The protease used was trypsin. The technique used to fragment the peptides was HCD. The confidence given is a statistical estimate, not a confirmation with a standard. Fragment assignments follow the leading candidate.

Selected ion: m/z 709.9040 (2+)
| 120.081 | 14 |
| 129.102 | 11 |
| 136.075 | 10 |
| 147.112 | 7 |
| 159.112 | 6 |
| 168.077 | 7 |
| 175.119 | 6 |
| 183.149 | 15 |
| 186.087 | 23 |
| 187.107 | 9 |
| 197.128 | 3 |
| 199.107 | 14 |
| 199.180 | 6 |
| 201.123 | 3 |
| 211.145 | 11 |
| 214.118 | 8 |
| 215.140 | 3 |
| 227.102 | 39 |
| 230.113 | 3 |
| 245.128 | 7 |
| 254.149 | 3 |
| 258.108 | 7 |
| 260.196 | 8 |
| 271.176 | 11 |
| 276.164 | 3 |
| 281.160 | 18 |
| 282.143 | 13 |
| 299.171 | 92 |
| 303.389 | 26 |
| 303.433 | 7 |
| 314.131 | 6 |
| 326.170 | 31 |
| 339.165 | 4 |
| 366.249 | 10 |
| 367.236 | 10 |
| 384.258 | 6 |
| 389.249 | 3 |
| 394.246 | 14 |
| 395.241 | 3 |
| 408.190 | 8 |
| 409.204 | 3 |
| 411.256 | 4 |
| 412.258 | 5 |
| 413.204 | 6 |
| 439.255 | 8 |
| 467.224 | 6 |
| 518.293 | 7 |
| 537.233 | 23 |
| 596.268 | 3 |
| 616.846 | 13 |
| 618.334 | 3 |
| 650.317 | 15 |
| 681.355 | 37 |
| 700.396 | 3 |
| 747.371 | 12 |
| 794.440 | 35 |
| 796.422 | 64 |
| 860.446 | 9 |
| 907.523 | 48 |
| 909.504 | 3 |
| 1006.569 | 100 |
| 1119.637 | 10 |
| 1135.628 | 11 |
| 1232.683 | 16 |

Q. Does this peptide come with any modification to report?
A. Modifications to report: none.

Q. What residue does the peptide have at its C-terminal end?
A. Arginine, written R.

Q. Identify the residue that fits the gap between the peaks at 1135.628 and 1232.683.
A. The step is 97.055; proline (P) has residue mass 97.053 and matches it.

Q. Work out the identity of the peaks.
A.
175.119 y1
276.164 y2
389.249 y3
518.293 y4
681.355 y5
794.440 y6
907.523 y7
1135.628 y9
1232.683 y10
616.846 y10++
187.107 b2
413.204 b4
159.112 a2
314.131 internal SPE
326.170 internal PEV
439.255 internal PEVL
136.075 Y immonium

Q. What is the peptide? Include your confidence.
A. VSPEVLLYELTR (90%)
Likely interfering peptide: QGLIPIPFYEIK, charge 2, m/z 709.41; its peaks: y1 147.112, b2 186.087, y2 260.196, b3 299.171, b4 412.258, y6 796.422, y7 909.504, y9 1119.637